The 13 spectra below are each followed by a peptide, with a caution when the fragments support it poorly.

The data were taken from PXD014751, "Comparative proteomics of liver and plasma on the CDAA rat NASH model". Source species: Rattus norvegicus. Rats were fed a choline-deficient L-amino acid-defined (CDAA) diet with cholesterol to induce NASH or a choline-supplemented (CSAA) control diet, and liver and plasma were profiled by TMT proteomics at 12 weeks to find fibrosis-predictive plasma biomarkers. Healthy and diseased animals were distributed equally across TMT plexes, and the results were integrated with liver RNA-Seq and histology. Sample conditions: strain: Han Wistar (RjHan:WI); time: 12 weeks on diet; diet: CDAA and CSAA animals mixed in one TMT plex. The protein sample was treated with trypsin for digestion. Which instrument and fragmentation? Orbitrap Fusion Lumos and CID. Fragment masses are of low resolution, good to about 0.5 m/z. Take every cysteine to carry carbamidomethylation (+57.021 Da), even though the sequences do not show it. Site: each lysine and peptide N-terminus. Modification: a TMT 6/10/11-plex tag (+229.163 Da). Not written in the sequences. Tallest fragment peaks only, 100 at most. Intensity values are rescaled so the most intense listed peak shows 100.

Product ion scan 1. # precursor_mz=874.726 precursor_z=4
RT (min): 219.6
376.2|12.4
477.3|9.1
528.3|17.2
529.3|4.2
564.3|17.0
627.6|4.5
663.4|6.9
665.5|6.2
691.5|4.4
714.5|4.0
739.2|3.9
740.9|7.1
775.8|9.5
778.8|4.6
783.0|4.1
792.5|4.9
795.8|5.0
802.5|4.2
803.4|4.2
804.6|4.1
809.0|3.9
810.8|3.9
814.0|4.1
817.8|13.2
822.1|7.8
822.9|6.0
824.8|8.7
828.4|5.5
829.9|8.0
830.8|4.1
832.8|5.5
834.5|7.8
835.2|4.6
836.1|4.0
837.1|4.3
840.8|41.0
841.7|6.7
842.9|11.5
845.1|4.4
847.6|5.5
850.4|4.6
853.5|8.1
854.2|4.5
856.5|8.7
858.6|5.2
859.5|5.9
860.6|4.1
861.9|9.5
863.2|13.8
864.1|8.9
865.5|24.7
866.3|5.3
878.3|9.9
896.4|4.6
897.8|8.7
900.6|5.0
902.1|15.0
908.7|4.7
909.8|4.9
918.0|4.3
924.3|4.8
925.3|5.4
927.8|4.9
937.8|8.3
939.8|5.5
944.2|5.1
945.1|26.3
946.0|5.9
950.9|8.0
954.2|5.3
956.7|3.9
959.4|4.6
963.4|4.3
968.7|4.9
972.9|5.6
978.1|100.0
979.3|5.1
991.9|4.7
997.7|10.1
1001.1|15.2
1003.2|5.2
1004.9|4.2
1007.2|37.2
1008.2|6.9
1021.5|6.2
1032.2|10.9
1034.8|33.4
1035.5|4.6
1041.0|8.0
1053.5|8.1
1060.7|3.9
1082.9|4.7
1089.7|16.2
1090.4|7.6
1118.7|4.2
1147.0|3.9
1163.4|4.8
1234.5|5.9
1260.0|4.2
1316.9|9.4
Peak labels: 376.2 y1+, 477.3 y2+, 564.3 y3+, 663.4 y4+, 1089.7 y8+, 902.1 y12++, 950.9 y13++, 897.8 y20+++, 1234.5 b9+, 1316.9 b19++
First choice: IEFEGQSVDFVDPNKQNLIAEVSTK as its M+1 isotope - 65%; or IEFEGQSVDFVDPN[Deamidated]KQNLIAEVSTK - 10%
The 1 Da shift has two readings: isotope or deamidation.
Observed mass: 3494.875 Da (M+1 peak)

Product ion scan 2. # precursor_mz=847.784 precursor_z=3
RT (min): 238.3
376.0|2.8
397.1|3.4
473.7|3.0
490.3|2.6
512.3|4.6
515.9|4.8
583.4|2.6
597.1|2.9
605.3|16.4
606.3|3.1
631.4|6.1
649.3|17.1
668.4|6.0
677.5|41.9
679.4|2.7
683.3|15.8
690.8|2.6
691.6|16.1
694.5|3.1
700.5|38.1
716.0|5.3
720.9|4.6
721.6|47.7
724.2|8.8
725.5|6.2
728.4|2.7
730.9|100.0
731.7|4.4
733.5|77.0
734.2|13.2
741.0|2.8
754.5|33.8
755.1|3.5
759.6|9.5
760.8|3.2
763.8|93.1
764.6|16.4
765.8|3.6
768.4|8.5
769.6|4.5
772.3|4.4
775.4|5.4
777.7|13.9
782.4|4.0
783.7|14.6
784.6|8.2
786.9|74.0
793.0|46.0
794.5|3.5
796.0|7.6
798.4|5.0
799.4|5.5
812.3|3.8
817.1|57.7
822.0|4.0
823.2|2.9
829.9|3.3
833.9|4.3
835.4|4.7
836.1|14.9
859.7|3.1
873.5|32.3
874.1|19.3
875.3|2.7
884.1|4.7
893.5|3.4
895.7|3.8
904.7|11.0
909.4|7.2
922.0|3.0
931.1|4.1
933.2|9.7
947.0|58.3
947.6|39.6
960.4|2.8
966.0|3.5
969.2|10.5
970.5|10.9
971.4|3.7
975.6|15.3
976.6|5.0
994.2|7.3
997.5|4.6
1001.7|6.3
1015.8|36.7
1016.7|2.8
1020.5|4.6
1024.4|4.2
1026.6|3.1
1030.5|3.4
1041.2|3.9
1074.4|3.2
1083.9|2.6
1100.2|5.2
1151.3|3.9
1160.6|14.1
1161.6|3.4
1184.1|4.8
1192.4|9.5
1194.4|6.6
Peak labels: 512.3 y4+, 649.3 y5+, 909.4 y7+, 1024.4 y8+, 691.6 y9++, 904.7 y13++, 969.2 y14++, 490.3 b2+, 605.3 b3+, 1160.6 b8+, 759.6 b9++, 817.1 b10++, 873.5 b11++, 947.0 b12++, 1015.8 b13++, 677.5 b13+++, 730.9 b14+++, 763.8 b15+++, 793.0 b16+++, 606.3 b3+ M+1, 1161.6 b8+ M+1
First choice: LFDELVVDKDLFHCVSF - 99%
Modifications: only the fixed ones; Explained intensity: 44%; Observed mass: 2540.330 Da; Cleavage: one end was not made by the enzyme; Stretches of unproven order: L1-F2, L5-D8

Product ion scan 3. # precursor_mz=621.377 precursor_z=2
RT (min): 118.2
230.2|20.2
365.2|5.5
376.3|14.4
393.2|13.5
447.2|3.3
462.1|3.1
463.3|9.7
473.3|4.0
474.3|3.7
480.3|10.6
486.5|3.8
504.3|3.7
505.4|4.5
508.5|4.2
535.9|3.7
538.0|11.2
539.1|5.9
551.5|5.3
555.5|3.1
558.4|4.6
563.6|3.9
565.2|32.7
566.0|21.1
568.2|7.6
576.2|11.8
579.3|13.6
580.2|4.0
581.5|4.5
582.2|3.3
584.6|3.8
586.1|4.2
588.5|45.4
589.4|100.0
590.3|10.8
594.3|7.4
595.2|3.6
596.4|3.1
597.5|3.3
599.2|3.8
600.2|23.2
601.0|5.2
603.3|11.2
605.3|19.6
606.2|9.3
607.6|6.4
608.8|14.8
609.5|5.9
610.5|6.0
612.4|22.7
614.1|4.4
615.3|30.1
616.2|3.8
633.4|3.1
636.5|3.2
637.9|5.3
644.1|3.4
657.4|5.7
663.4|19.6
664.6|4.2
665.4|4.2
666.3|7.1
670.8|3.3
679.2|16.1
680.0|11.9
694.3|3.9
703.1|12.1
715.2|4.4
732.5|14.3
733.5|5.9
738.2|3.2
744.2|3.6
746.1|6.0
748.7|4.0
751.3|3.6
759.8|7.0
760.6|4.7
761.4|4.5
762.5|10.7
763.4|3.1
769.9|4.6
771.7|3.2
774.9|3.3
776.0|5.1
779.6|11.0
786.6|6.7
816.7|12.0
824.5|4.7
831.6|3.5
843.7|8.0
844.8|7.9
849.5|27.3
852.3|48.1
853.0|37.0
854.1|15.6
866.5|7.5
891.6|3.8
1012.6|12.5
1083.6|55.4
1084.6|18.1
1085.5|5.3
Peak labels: 376.3 y1+, 463.3 y2+, 663.4 y4+, 762.5 y5+, 849.5 y6+, 393.2 b1+, 480.3 b2+, 579.3 b3+, 666.3 b4+, 866.5 b6+, 365.2 a1+, 612.4 precursor-H2O++, 580.2 b3+ M+1, 763.4 y5+ M+1
First choice: YSVSLSK - 85%
Modifications: only the fixed ones; Explained intensity: 16%; Observed mass: 1240.739 Da; Cleavage: one end was not made by the enzyme; Stretches of unproven order: none

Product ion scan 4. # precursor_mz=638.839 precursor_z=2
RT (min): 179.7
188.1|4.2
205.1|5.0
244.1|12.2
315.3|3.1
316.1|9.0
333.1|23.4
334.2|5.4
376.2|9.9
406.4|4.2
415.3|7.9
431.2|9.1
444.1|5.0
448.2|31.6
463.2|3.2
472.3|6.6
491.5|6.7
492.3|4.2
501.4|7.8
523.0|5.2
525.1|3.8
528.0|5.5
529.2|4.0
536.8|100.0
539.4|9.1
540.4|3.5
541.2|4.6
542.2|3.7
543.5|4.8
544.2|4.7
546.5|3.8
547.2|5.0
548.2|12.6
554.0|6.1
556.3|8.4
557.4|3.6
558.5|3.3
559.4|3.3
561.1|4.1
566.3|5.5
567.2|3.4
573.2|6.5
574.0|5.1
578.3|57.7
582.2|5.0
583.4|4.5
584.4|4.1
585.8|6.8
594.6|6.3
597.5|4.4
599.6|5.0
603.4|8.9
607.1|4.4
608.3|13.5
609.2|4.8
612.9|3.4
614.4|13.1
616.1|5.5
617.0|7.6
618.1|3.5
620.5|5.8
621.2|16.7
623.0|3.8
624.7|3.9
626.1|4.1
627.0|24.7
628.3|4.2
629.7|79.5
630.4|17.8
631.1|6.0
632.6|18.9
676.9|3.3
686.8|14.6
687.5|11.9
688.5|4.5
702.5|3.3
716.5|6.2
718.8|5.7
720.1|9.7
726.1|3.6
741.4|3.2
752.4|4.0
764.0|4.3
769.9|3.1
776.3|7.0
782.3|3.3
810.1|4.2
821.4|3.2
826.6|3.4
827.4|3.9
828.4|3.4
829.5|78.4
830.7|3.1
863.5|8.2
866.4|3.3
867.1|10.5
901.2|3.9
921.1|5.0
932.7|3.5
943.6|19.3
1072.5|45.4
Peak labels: 205.1 y1+, 334.2 y2+, 448.2 y3+, 776.3 y6+, 829.5 b6+, 943.6 b7+, 1072.5 b8+, 316.1 y2-H2O+, 431.2 y3-NH3+, 629.7 precursor-H2O++
First choice: SALQSINEW - 99%
Modifications: only the fixed ones; Explained intensity: 29%; Observed mass: 1275.663 Da; Cleavage: one end was not made by the enzyme; Stretches of unproven order: S1-L3, Q4-I6

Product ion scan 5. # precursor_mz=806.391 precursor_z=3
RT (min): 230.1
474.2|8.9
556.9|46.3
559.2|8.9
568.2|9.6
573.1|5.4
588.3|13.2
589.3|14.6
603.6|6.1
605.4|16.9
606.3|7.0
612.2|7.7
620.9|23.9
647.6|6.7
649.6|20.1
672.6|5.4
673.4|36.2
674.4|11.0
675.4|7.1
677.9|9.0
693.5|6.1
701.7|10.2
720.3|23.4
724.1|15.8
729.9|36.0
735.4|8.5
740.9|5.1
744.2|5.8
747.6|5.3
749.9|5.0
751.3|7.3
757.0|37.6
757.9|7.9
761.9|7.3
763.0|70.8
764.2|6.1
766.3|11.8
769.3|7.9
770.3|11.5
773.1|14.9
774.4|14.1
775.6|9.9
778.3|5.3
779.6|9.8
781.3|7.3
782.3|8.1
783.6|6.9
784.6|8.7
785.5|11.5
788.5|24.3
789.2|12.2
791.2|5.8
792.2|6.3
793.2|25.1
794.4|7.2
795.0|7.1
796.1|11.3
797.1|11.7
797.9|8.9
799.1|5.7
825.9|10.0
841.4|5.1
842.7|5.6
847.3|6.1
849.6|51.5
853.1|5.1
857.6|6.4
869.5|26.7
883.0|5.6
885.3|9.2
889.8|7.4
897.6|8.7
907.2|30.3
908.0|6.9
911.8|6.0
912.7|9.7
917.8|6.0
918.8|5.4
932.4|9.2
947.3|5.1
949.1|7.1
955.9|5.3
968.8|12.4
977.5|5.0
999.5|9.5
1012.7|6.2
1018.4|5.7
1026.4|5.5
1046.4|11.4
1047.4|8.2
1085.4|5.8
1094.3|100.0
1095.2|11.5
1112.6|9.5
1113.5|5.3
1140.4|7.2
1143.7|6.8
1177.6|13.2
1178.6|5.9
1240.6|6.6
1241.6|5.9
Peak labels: 605.4 y5+, 720.3 y6+, 1177.6 y11+, 559.2 b3+, 673.4 b4+, 770.3 b5+, 885.3 b6+, 999.5 b7+, 1112.6 b8+, 556.9 b8++, 1240.6 b9+, 649.6 b10++, 677.9 b11++, 735.4 b12++, 793.2 b13++, 849.6 b14++, 907.2 b15++, 1094.3 b18++, 588.3 y5-NH3+, 606.3 y5+ M+1, 674.4 b4+ M+1, 1113.5 b8+ M+1, 1178.6 y11+ M+1, 1241.6 b9+ M+1
First choice: TDLNPDNLQGGDDLDPNYVL - 90%
Modifications: only the fixed ones; Explained intensity: 39%; Observed mass: 2416.151 Da; Cleavage: one end was not made by the enzyme; Stretches of unproven order: T1-L3, P16-Y18, V19-L20

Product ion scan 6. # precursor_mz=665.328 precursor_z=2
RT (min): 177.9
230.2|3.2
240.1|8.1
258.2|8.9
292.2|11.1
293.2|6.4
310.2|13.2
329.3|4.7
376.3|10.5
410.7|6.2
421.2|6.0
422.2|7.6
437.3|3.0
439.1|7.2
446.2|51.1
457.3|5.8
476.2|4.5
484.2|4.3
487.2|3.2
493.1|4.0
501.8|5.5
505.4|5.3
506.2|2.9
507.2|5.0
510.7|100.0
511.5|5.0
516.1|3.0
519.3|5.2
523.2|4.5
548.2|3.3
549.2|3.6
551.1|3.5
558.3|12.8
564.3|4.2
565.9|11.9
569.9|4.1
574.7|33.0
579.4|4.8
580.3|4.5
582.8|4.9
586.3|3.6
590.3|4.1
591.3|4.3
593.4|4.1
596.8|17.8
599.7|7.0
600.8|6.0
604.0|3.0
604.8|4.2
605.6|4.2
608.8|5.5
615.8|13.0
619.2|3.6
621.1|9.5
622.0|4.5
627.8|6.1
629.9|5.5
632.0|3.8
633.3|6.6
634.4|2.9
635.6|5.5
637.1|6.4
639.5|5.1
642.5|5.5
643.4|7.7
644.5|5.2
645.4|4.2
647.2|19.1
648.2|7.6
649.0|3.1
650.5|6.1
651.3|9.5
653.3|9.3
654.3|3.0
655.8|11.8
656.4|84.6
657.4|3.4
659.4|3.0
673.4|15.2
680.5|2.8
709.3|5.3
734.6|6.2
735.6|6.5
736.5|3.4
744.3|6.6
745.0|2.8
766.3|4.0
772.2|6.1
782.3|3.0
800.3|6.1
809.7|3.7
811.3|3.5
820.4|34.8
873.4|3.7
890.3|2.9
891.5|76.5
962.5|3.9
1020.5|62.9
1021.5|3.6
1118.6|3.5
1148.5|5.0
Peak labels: 310.2 y2+, 439.1 y3+, 772.2 y6+, 457.3 b2+, 558.3 b3+, 673.4 b4+, 820.4 b5+, 891.5 b6+, 1020.5 b7+, 1148.5 b8+, 292.2 y2-H2O+, 421.2 y3-H2O+, 422.2 y3-NH3+, 493.1 y4-NH3+, 656.4 precursor-H2O++, 1021.5 b7+ M+1
First choice: NITDFAEQY - 99%
Modifications: only the fixed ones; Explained intensity: 36%; Observed mass: 1328.641 Da; Cleavage: one end was not made by the enzyme; Stretches of unproven order: N1-I2

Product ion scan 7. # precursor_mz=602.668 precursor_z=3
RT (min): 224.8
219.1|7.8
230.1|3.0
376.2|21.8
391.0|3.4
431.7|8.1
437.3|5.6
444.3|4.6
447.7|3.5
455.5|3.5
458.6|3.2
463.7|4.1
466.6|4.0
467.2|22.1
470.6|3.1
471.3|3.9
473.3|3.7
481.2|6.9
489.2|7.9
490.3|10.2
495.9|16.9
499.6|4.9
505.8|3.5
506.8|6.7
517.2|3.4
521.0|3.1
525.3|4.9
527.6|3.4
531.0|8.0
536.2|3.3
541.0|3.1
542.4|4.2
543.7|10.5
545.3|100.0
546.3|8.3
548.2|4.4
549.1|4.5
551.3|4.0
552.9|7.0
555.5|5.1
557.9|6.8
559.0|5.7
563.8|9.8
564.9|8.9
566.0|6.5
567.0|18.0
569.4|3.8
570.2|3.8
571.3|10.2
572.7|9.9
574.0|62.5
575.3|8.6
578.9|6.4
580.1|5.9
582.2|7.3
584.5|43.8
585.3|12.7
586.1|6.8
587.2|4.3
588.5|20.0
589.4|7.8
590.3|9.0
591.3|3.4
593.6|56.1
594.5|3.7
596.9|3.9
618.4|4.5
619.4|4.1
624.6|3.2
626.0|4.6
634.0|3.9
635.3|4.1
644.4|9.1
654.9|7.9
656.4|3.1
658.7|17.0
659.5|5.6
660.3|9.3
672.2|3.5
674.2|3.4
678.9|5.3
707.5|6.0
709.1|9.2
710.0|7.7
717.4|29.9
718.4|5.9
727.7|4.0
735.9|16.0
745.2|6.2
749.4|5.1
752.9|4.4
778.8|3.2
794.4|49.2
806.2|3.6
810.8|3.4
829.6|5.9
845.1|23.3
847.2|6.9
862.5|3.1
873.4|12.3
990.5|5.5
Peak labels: 219.1 y2+, 490.3 y5+, 660.3 y7+, 717.4 y8+, 873.4 y10+, 862.5 b8+, 467.2 b9++, 990.5 b10+, 495.9 b10++, 545.3 b11++, 574.0 b12++, 658.7 b14++, 794.4 b17++, 845.1 b18++, 593.6 b13-H2O++, 735.9 b16-H2O++, 718.4 y8+ M+1
First choice: GSLGGFGGAGVGGITAVTV - 90%
Modifications: only the fixed ones; Explained intensity: 45%; Observed mass: 1804.982 Da; Cleavage: one end was not made by the enzyme; Stretches of unproven order: G1-G8, G13-I14, T15-V17

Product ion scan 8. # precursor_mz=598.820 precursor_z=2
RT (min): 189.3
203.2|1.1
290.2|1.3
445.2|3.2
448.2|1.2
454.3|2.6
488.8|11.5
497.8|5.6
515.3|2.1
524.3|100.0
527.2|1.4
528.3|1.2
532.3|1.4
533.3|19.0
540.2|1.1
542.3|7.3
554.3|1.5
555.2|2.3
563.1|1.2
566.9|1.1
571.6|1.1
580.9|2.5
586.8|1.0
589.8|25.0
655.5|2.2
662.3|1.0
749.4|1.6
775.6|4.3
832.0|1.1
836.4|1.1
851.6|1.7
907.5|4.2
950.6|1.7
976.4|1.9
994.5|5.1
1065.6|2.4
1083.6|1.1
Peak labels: 203.2 y2+, 290.2 y3+, 749.4 b5+, 907.5 b7+, 994.5 b8+, 1065.6 b9+, 589.8 precursor-H2O++
First choice: FGDLSSASAI - 95%
Modifications: only the fixed ones; Explained intensity: 18%; Observed mass: 1195.625 Da; Cleavage: one end was not made by the enzyme; Stretches of unproven order: F1-S5, S6-A7

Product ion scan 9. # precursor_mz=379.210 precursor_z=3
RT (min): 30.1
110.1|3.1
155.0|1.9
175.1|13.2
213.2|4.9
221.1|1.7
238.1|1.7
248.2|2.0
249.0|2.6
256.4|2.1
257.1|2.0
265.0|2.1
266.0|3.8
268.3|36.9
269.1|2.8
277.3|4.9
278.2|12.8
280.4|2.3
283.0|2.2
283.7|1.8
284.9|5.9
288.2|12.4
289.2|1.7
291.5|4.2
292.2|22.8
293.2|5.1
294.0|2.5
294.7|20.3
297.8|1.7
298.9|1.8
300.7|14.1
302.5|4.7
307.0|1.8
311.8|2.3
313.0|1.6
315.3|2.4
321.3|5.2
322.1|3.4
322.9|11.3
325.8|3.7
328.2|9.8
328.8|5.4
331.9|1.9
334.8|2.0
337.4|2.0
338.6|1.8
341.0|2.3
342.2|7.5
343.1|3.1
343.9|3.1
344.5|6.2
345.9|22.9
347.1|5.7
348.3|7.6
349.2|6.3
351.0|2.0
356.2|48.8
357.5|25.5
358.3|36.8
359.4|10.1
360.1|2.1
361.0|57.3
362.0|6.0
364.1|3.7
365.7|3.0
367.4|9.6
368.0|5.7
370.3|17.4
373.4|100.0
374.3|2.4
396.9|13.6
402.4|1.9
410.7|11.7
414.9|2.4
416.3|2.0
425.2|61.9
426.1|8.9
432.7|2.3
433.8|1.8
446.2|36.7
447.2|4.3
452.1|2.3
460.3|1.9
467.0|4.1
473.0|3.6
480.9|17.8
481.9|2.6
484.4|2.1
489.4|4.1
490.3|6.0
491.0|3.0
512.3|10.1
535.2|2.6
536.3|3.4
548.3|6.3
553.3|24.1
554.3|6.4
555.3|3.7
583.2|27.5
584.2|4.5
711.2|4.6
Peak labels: 175.1 y1+, 288.2 y2+, 425.2 y3+, 553.3 y4+, 345.9 y5++, 446.2 b2+, 583.2 b3+, 292.2 b3++, 356.2 b4++, 373.4 precursor-H2O+++, 110.1 Imm-H, 426.1 y3+ M+1, 447.2 b2+ M+1, 554.3 y4+ M+1, 584.2 b3+ M+1
First choice: SEHQHIR - 95%
Modifications: only the fixed ones; Explained intensity: 42%; Observed mass: 1134.608 Da; Cleavage: one end was not made by the enzyme; Stretches of unproven order: S1-E2

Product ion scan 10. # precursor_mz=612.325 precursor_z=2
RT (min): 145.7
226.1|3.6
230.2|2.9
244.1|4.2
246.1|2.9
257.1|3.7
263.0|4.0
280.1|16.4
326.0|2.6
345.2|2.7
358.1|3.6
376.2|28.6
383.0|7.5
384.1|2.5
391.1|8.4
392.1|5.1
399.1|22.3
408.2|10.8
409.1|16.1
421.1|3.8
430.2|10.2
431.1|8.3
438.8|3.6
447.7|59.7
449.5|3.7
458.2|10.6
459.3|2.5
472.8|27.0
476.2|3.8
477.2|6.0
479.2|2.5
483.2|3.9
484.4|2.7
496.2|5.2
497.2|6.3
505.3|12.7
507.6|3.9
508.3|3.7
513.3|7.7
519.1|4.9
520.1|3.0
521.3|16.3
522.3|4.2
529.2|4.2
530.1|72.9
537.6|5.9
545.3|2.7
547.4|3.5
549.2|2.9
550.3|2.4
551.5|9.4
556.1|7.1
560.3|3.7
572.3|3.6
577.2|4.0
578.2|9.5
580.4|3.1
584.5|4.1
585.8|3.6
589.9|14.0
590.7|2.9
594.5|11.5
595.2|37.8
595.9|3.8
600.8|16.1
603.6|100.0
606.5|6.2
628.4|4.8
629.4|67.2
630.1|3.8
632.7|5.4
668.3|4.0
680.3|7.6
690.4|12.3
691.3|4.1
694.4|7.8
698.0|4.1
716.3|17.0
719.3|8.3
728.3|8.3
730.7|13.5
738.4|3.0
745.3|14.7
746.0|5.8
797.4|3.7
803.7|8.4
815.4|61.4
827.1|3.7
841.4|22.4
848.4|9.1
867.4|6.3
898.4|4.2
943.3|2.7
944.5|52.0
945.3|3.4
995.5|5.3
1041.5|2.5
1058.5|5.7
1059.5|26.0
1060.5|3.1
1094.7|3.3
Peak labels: 280.1 y2+, 409.1 y3+, 508.3 y4+, 595.2 y5+, 694.4 y6+, 358.1 b1+, 629.4 b4+, 716.3 b5+, 815.4 b6+, 944.5 b7+, 1058.5 b8+, 263.0 y2-NH3+, 391.1 y3-H2O+, 577.2 y5-H2O+, 578.2 y5-NH3+, 848.4 y8-H2O+, 513.3 b3-NH3+, 797.4 b6-H2O+, 1041.5 b8-NH3+, 603.6 precursor-H2O++
First choice: QTAVSVENF - 99%
Modifications: only the fixed ones; Explained intensity: 39%; Observed mass: 1222.635 Da; Cleavage: one end was not made by the enzyme; Stretches of unproven order: T2-A3

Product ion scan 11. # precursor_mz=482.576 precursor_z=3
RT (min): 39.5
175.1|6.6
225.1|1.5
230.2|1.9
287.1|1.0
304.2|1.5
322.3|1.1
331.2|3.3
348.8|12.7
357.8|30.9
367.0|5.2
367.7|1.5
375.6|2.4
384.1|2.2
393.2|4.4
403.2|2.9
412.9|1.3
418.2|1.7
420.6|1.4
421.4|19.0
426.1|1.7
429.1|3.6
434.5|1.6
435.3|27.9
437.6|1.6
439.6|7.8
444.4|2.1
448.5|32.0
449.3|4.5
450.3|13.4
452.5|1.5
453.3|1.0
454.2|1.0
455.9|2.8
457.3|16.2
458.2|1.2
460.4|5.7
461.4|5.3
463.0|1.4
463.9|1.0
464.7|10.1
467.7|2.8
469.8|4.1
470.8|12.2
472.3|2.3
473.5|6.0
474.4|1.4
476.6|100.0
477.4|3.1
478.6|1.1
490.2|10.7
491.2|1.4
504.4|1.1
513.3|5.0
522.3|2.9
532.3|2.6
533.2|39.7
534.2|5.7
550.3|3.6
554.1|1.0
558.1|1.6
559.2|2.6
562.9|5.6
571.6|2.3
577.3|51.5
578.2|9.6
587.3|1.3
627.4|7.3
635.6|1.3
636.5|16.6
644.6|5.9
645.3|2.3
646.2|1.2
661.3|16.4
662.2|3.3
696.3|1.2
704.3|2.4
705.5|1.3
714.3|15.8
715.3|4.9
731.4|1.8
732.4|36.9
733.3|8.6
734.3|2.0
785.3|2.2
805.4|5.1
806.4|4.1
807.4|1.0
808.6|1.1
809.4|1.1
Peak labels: 175.1 y1+, 403.2 y3+, 490.2 y4+, 577.3 y5+, 714.3 y6+, 357.8 y6++, 785.3 y7+, 393.2 y7++, 457.3 y8++, 331.2 b1+, 533.2 b3+, 661.3 b4+, 732.4 b5+, 435.3 b6++, 522.3 b8++, 636.5 b10++, 348.8 y6-H2O++, 476.6 precursor-H2O+++, 491.2 y4+ M+1, 534.2 b3+ M+1, 578.2 y5+ M+1, 662.2 b4+ M+1, 733.3 b5+ M+1
First choice: TSDQAHSSVER - 99%
Modifications: only the fixed ones; Explained intensity: 64%; Observed mass: 1444.706 Da; Cleavage: one end was not made by the enzyme; Stretches of unproven order: S2-D3, V9-E10

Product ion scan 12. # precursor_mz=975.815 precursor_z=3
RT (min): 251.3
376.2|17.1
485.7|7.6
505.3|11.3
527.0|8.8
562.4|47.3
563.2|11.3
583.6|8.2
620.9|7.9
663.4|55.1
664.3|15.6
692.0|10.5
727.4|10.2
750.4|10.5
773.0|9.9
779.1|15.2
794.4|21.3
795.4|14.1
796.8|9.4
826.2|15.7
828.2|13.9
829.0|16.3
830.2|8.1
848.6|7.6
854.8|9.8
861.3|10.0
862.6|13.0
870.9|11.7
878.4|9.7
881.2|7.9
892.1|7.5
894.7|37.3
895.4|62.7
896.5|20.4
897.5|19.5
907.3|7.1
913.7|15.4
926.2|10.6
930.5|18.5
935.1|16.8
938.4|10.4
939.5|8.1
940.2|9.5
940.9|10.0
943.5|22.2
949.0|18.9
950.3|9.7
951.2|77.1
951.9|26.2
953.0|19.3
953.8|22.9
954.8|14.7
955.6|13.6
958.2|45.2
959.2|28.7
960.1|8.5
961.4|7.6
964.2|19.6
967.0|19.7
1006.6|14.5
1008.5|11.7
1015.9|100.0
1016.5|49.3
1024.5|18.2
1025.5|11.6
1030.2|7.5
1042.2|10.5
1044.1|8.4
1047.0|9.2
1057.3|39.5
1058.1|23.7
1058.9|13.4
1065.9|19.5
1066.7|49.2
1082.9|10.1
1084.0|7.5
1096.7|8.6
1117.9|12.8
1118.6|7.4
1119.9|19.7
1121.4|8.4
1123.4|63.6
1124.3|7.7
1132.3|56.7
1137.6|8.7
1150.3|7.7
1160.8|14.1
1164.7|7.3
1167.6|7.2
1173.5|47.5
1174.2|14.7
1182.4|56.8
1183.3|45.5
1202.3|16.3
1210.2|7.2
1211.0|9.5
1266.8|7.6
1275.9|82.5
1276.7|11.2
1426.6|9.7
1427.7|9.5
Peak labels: 376.2 y1+, 505.3 y2+, 562.4 y3+, 663.4 y4+, 794.4 y5+, 895.4 y6+, 1024.5 y7+, 1137.6 y8+, 1266.8 y9+, 1426.6 y10+, 485.7 b6++, 750.4 b11++, 894.7 b13++, 951.2 b14++, 1015.9 b15++, 1066.7 b16++, 1132.3 b17++, 1182.4 b18++, 1211.0 b19++, 1275.9 b20++, 878.4 y6-NH3+, 1006.6 y7-H2O+, 1167.6 b8-NH3+, 1173.5 b18-H2O++ or y18++, 563.2 y3+ M+1, 664.3 y4+ M+1, 795.4 y5+ M+1, 896.5 y6+ M+1, 1025.5 y7+ M+1, 1427.7 y10+ M+1
First choice: VIHN[Deamidated]EFTLGEECELETMTGEK - 75%; or VIHNEFTLGEECELETMTGEK as its M+1 isotope - 10%
The 1 Da shift has two readings: isotope or deamidation.
Observed mass: 2924.423 Da

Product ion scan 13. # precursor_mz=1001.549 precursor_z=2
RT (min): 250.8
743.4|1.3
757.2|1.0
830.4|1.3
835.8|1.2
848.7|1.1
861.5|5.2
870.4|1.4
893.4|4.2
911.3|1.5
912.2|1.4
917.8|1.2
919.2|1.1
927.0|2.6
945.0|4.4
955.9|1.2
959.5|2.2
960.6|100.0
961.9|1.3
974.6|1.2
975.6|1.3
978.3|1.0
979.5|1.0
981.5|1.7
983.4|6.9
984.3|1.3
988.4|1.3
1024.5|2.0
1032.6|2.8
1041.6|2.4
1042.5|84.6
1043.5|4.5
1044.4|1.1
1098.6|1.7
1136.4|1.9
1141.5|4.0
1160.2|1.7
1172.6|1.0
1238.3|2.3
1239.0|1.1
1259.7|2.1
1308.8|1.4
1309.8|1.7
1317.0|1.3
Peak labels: 1042.5 y10+, 1141.5 y11+, 861.5 b5+, 960.6 b6+, 1259.7 b9+, 1024.5 y10-H2O+, 1043.5 y10+ M+1
First choice: IIEYLVPDSGPEQSLL - 90%
Modifications: only the fixed ones; Explained intensity: 76%; Observed mass: 2001.083 Da; Cleavage: one end was not made by the enzyme; Stretches of unproven order: I1-L5, P7-S9, G10-L16